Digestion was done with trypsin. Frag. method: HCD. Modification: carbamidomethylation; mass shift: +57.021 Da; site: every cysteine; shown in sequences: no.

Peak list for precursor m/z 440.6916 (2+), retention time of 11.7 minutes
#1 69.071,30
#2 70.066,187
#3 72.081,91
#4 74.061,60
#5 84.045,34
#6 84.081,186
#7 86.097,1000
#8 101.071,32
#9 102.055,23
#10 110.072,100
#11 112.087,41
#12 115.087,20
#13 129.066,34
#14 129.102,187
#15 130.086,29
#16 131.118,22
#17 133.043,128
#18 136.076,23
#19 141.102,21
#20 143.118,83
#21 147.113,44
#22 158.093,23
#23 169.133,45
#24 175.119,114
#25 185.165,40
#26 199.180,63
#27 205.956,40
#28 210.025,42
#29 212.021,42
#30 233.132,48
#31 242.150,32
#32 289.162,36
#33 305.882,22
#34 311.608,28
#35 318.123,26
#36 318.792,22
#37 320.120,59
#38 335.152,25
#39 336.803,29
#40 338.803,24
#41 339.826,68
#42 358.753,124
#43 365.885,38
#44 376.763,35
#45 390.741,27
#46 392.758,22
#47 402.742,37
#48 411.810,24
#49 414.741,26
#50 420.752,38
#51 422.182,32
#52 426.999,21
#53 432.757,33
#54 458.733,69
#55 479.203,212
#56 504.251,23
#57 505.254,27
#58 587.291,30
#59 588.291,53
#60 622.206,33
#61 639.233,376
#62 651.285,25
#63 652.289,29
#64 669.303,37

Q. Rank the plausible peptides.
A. AGICGSCR [high]

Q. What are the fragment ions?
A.
y1 +R 175.119
y2 +C 335.152
y3 +S 422.182
y4 +G 479.203
y5 +C 639.233
y5 2+ 320.120
b2 +AG 129.066
b3 +I 242.150
y1-NH3 158.093
y2-NH3 318.123
y5-NH3 622.206
y5-NH3 2+ 311.608
a2 101.071
L/I immonium 86.097
R-NH3 immonium 112.087
C(cam) immonium 133.043